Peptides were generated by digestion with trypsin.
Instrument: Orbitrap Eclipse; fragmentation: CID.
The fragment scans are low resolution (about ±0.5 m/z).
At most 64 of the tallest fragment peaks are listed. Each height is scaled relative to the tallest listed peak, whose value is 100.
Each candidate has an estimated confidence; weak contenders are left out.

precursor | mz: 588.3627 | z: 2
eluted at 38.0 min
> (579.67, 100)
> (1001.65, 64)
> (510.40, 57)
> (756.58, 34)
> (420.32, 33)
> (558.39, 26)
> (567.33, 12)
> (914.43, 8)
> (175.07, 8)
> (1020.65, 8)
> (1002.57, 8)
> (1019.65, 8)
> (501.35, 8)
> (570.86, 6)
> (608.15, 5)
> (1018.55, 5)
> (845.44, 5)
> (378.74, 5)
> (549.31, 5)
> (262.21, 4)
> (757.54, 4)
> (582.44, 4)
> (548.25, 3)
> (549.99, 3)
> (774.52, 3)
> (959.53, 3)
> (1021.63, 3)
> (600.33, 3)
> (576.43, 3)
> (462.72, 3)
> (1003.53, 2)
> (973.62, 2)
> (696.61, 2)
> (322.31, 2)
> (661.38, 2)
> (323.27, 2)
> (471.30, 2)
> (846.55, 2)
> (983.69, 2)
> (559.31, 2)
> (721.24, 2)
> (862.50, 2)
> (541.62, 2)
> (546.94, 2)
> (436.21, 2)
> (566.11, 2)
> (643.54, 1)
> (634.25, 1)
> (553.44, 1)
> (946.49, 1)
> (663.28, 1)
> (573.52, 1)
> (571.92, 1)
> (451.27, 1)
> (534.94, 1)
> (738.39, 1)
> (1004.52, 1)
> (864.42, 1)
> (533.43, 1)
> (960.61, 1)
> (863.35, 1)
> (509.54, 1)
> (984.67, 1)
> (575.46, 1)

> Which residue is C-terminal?
It is arginine (R).

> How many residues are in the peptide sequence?
The peptide is 7 residues long.

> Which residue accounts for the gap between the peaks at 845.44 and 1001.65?
The gap equals 156.21 and corresponds to arginine (R), which has a residue mass of 156.10.

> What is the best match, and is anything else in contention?
- [+304.2071]-DIQLARR, probability 0.95

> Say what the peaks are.
y1 +R (175.07), y6 (756.58), y6^2 (378.74), b1 +[+304.2071]-D (420.32), b4 +IQL (774.52), b5 +A (845.44), b6 +R (1001.65), b6^2 (501.35), a6 (973.62), parent-H2O^2 (579.67), b5 iso1 (846.55), b6 iso1 (1002.57)